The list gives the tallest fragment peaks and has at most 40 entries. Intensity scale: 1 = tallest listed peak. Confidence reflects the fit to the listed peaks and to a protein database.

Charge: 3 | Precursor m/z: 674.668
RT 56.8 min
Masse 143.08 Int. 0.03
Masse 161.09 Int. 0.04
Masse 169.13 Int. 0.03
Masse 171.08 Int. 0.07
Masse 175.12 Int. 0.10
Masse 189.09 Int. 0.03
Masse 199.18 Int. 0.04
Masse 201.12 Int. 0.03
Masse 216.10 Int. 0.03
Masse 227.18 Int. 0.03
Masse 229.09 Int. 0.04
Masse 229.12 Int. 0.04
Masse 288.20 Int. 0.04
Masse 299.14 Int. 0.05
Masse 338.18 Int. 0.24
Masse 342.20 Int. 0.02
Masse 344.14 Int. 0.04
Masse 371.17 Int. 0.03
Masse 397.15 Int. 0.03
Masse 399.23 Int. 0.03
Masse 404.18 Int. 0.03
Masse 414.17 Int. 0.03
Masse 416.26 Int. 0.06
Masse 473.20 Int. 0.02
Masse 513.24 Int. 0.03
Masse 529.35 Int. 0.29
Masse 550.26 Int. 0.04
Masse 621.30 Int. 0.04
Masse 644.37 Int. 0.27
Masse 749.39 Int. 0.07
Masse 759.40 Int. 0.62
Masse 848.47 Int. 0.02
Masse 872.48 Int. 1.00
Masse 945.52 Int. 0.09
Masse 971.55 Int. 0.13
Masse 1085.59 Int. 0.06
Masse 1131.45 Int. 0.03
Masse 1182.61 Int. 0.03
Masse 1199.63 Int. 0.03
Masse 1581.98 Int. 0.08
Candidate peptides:
1. STQSSFGQNNVIDDIQLR | 99%
Mods: none
Elemental formula: C84H136N26O32
Monoisotopic mass: 2020.9814 Da
Intensity explained: 79%
Backbone bonds with an ion: 12 of 17
Precursor neutral mass: 2020.982 Da
Order taken from the database: S1-T2, Q3-S4, S5-Q8
Peaks accounted for: 161.09 a2; 171.08 b2-H2O; 175.12 y1; 189.09 b2; 201.12 int. ID-CO; 216.10 int. QS; 229.09 int. NN; 229.12 int. ID; 288.20 y2; 299.14 b3-H2O; 344.14 int. IDD; 399.23 y3-NH3; 404.18 b4; 414.17 int. GQNN; 416.26 y3; 473.20 b5-H2O; 529.35 y4; 644.37 y5; 759.40 y6; 872.48 y7; 971.55 y8; 1085.59 y9; 1182.61 y10-NH3; 1199.63 y10

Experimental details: Origin (species): Schistosoma mansoni. The sample was digested using trypsin.